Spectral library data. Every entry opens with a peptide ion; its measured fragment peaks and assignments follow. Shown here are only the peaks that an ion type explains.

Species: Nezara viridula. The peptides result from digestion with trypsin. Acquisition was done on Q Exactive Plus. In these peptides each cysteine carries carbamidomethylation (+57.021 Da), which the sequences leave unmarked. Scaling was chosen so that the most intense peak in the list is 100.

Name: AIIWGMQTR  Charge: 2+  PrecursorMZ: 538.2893
> pic 84.04 / 1 (immonium Q-NH3)
> pic 86.10 / 100 (immonium L/I)
> pic 101.07 / 2 (immonium Q)
> pic 104.05 / 3 (immonium M)
> pic 157.13 / 52 (a2)
> pic 159.09 / 15 (immonium W)
> pic 175.12 / 7 (y1)
> pic 185.13 / 58 (b2)
> pic 199.18 / 7 (internal II-CO)
> pic 227.17 / 3 (internal II)
> pic 272.18 / 10 (internal IW-CO)
> pic 276.16 / 2 (y2)
> pic 298.21 / 8 (b3)
> pic 300.17 / 10 (internal IW)
> pic 381.17 / 9 (y6-NH3++)
> pic 389.68 / 6 (y6++)
> pic 404.22 / 4 (y3)
> pic 446.23 / 2 (y7++)
> pic 484.29 / 2 (b4)
> pic 535.27 / 8 (y4)
> pic 592.29 / 78 (y5)
> pic 761.34 / 2 (y6-NH3)
> pic 778.36 / 88 (y6)
> pic 891.45 / 35 (y7)
Posterior probability: 99%

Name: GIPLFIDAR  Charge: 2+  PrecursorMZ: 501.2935
> pic 70.07 / 100 (immonium P)
> pic 86.10 / 87 (immonium L/I)
> pic 120.08 / 43 (immonium F)
> pic 143.12 / 47 (a2)
> pic 171.11 / 7 (b2)
> pic 175.12 / 8 (y1)
> pic 183.15 / 90 (internal IP-CO)
> pic 211.14 / 52 (internal IP)
> pic 246.16 / 59 (y2)
> pic 416.24 / 56 (y7++)
> pic 474.27 / 11 (y4)
> pic 621.33 / 94 (y5)
> pic 734.42 / 41 (y6)
> pic 831.47 / 25 (y7)
Posterior probability: 99%

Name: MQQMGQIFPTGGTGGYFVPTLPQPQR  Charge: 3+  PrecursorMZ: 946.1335
> pic 199.11 / 2 (internal PT)
> pic 260.11 / 5 (b2)
> pic 383.20 / 2 (y3-NH3)
> pic 388.16 / 5 (b3)
> pic 400.23 / 8 (y3)
> pic 468.77 / 11 (y8++)
> pic 519.20 / 2 (b4)
> pic 625.34 / 33 (y5)
> pic 704.28 / 4 (b6)
> pic 738.42 / 2 (y6)
> pic 800.34 / 2 (b7-NH3)
> pic 817.37 / 10 (b7)
> pic 936.53 / 100 (y8)
> pic 936.99 / 2 (y18++)
> pic 964.44 / 11 (b8)
> pic 1035.59 / 13 (y9)
> pic 1182.66 / 8 (y10)
> pic 1654.74 / 2 (b16)
Posterior probability: 99%

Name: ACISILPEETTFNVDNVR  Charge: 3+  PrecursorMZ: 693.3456
> pic 173.13 / 8 (internal IS-CO)
> pic 175.12 / 21 (y1)
> pic 199.11 / 22 (internal PE-CO)
> pic 201.12 / 19 (internal IS)
> pic 204.08 / 15 (a2)
> pic 227.10 / 44 (internal PE)
> pic 232.07 / 86 (b2)
> pic 274.19 / 7 (y2)
> pic 296.20 / 20 (internal ISI-H2O)
> pic 314.21 / 14 (internal ISI)
> pic 345.16 / 20 (b3)
> pic 356.14 / 42 (internal PEE)
> pic 388.23 / 29 (y3)
> pic 414.18 / 37 (b4-H2O)
> pic 432.19 / 7 (b4)
> pic 457.19 / 14 (internal PEET)
> pic 469.23 / 5 (internal LPEE)
> pic 503.26 / 51 (y4)
> pic 527.26 / 28 (b5-H2O)
> pic 545.28 / 17 (b5)
> pic 602.32 / 42 (y5)
> pic 630.37 / 8 (a6)
> pic 640.35 / 5 (b6-H2O)
> pic 658.36 / 16 (b6)
> pic 699.34 / 6 (y6-NH3)
> pic 701.83 / 13 (y12-H2O++)
> pic 702.33 / 15 (y12-NH3++)
> pic 710.84 / 25 (y12++)
> pic 716.37 / 100 (y6)
> pic 767.37 / 7 (y13++)
> pic 863.43 / 82 (y7)
> pic 964.48 / 46 (y8)
> pic 1065.52 / 32 (y9)
> pic 1194.57 / 35 (y10)
> pic 1323.62 / 14 (y11)
> pic 1402.66 / 7 (y12-H2O)
> pic 1420.68 / 24 (y12)
Posterior probability: 99%

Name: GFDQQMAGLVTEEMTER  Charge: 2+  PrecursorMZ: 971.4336
> pic 175.12 / 11 (y1)
> pic 177.10 / 12 (a2)
> pic 205.10 / 14 (b2)
> pic 244.09 / 15 (internal DQ)
> pic 257.12 / 6 (internal QQ)
> pic 304.16 / 3 (y2)
> pic 320.12 / 12 (b3)
> pic 372.15 / 9 (internal DQQ)
> pic 391.16 / 2 (internal FDQ)
> pic 405.21 / 9 (y3)
> pic 430.17 / 1 (b4-H2O)
> pic 431.15 / 2 (b4-NH3)
> pic 448.18 / 9 (b4)
> pic 519.22 / 2 (y4-NH3)
> pic 536.25 / 8 (y4)
> pic 558.23 / 3 (b5-H2O)
> pic 559.22 / 7 (b5-NH3)
> pic 576.24 / 9 (b5)
> pic 647.28 / 3 (y5-H2O)
> pic 665.29 / 14 (y5)
> pic 689.27 / 3 (b6-H2O)
> pic 690.26 / 3 (b6-NH3)
> pic 707.28 / 10 (b6)
> pic 738.84 / 5 (y13-H2O++)
> pic 760.30 / 3 (b7-H2O)
> pic 761.29 / 3 (b7-NH3)
> pic 778.32 / 6 (b7)
> pic 794.33 / 13 (y6)
> pic 877.38 / 2 (y7-H2O)
> pic 895.38 / 57 (y7)
> pic 948.43 / 2 (b9)
> pic 994.45 / 49 (y8)
> pic 1107.53 / 18 (y9)
> pic 1146.54 / 2 (y10-H2O)
> pic 1164.55 / 100 (y10)
> pic 1217.59 / 5 (y11-H2O)
> pic 1235.59 / 78 (y11)
> pic 1366.63 / 57 (y12)
> pic 1477.66 / 7 (y13-NH3)
> pic 1494.70 / 18 (y13)
Posterior probability: 99%

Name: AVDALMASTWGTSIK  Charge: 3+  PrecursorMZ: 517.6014
> pic 129.10 / 25 (y1-H2O)
> pic 143.12 / 100 (a2)
> pic 147.11 / 9 (y1)
> pic 157.13 / 5 (internal AL-CO)
> pic 159.08 / 6 (internal AS)
> pic 159.09 / 40 (immonium W)
> pic 171.11 / 39 (b2)
> pic 173.13 / 4 (internal SI-CO)
> pic 185.13 / 4 (internal AL)
> pic 187.07 / 18 (internal DA)
> pic 201.12 / 7 (internal SI)
> pic 217.14 / 6 (internal LM-CO)
> pic 245.13 / 5 (internal LM)
> pic 260.20 / 7 (y2)
> pic 286.14 / 21 (b3)
> pic 300.16 / 47 (internal DAL)
> pic 337.68 / 8 (y6-NH3++)
> pic 347.23 / 6 (y3)
> pic 470.26 / 18 (b5)
> pic 505.30 / 52 (y5)
> pic 691.38 / 51 (y6)
> pic 792.42 / 9 (y7)
> pic 879.46 / 22 (y8)
> pic 932.48 / 6 (y9-H2O)
> pic 950.50 / 20 (y9)
> pic 1081.54 / 7 (y10)
Posterior probability: 99%